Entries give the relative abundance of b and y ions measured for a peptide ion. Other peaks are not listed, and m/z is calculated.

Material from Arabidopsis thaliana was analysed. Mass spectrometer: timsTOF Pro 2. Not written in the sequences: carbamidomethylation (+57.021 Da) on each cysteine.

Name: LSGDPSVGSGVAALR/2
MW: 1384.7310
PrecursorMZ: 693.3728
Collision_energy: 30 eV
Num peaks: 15
373.172 999 b4
470.225 685 b5
557.257 677 b6
586.367 91 y6
656.325 702 b7
673.399 429 y7
713.346 966 b8
730.421 636 y8
829.489 471 y9
916.521 396 y10
956.468 74 b11
1013.574 875 y11
1128.601 74 y12
1185.622 595 y13
1272.654 421 y14

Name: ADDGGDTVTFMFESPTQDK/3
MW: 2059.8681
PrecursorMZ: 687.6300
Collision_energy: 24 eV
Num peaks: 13
302.098 801 b3
588.299 610 y5
665.803 999 y11++
675.331 626 y6
731.284 367 b8
804.373 491 y7
832.332 491 b9
880.396 711 y16++
951.442 502 y8
979.400 277 b10
1082.482 265 y9
1110.441 372 b11
1257.509 626 b12

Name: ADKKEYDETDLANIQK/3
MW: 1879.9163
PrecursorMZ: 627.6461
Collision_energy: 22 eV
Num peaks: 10
388.255 795 y3
451.751 999 y8++
540.746 894 b9++
573.336 317 y5
690.320 711 b12++
735.367 542 b6
801.446 823 y7
902.494 457 y8
1031.537 492 y9
1379.633 401 b12

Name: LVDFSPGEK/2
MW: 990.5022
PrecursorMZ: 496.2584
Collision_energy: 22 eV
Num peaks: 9
328.187 265 b3
430.230 999 y4
475.255 485 b4
517.262 446 y5
562.287 344 b5
664.330 412 y6
779.357 926 y7
845.404 615 b8
878.425 683 y8

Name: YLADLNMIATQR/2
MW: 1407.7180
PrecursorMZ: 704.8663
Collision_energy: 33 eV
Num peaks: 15
277.155 458 b2
348.192 764 b3
404.225 229 y3
463.219 594 b4
475.262 999 y4
576.303 347 b5
588.346 987 y5
690.346 376 b6
719.387 723 y6
833.430 294 y7
934.470 535 b8
946.514 940 y8
1061.541 552 y9
1132.578 112 y10
1245.662 335 y11